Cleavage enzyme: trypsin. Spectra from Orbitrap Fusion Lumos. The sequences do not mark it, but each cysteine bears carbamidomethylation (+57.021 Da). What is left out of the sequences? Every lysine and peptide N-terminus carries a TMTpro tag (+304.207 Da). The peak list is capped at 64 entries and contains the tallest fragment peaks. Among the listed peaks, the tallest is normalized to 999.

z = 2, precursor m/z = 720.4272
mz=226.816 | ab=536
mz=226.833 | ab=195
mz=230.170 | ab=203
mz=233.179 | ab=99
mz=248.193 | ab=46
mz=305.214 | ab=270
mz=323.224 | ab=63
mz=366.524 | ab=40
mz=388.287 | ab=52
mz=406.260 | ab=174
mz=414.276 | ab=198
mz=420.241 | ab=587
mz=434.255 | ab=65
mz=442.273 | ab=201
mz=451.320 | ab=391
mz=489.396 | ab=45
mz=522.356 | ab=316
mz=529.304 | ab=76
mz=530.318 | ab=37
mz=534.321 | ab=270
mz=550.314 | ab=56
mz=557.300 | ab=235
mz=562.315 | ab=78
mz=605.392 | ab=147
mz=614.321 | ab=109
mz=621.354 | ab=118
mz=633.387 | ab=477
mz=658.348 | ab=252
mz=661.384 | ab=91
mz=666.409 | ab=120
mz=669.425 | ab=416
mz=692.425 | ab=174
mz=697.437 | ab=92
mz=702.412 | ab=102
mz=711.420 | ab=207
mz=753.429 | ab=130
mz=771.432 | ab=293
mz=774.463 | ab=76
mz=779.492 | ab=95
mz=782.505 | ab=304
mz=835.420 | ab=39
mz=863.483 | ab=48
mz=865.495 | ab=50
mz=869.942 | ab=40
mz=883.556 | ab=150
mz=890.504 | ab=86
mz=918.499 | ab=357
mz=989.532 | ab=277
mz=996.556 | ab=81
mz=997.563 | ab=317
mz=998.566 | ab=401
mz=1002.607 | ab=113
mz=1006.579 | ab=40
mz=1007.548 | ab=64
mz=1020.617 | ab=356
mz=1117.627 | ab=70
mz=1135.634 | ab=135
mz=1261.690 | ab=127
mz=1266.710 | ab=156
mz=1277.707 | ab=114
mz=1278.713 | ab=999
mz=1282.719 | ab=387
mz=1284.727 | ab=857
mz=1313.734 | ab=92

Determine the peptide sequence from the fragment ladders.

The neutral mass is 1438.840 Da for the 2+ precursor at m/z 720.4272.

Starting from water plus a proton (19.018), the y series reads from the C-terminus:
y1 451.320: +432.302 = K(+304.21)
y2 522.356: +71.036 = A
y3 669.425: +147.069 = F
y4 782.505: +113.080 = L/I
y5 883.556: +101.051 = T
y6 1020.617: +137.061 = H
Remainder from the last y ion to MH+: 419.23 = D with the terminal +304.21

b series (read from the N-terminus; start 1.007, a proton):
b1 420.241: +419.234 = D with the terminal +304.21
b2 557.300: +137.059 = H
b3 658.348: +101.048 = T
b4 771.432: +113.084 = L/I
b5 918.499: +147.067 = F
b6 989.532: +71.033 = A
From: last b ion; to: whole peptide (MH+ - H2O); difference: 432.30 = K(+304.21)

Calculated mass 1438.843 Da; matched peptide DHTLFAK. These steps cannot tell L from I.

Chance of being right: 99%
Identified fragments:
y1: 451.320
y2: 522.356
y3: 669.425
y4: 782.505
y5: 883.556
y6: 1020.617
b1: 420.241
b2: 557.300
b3: 658.348
b4: 771.432
b5: 918.499
b6: 989.532
y6-H2O: 1002.607
a2: 529.304
a5: 890.504
parent-H2O^2: 711.420
intact tag: 305.214